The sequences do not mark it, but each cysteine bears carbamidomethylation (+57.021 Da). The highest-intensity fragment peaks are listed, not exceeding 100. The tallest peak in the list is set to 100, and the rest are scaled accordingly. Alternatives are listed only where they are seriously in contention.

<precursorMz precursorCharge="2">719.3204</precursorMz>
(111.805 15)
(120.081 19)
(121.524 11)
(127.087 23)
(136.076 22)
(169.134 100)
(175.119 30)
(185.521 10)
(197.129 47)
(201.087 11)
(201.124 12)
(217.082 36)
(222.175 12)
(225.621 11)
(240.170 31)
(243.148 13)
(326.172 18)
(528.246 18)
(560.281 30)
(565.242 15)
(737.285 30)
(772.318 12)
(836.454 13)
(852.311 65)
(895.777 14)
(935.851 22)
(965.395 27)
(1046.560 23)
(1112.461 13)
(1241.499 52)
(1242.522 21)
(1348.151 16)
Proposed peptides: {"PVEFLDGDETCR": "99%"}
Mods: only the fixed ones
Chemical formula: C60H92N16O23S
Theoretical neutral mass: 1436.6242 Da
Precursor error: +1.4 ppm
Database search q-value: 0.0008
Taxon: Pseudomonas aeruginosa
Fragment ions: y1 (175.119) | y4 (565.242) | y6 (737.285) | y7 (852.311) | y8 (965.395) | y9 (1112.461) | y10 (1241.499) | b2 (197.129) | b3 (326.172) | a2 (169.134) | imm. F (120.081)

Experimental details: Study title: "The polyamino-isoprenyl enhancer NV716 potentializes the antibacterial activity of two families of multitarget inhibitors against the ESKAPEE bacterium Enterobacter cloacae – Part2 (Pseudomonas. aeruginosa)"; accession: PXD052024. The sample under study is from Pseudomonas aeruginosa BWHPSA046. Sample conditions: strain: PAO1; material: total cell lysate; extract: streptavidin enrichment of desthiobiotin-clicked proteins. The digest was prepared with trypsin. The peptides were measured on Q Exactive Plus. Note that fragments of known charge are reported as if singly charged.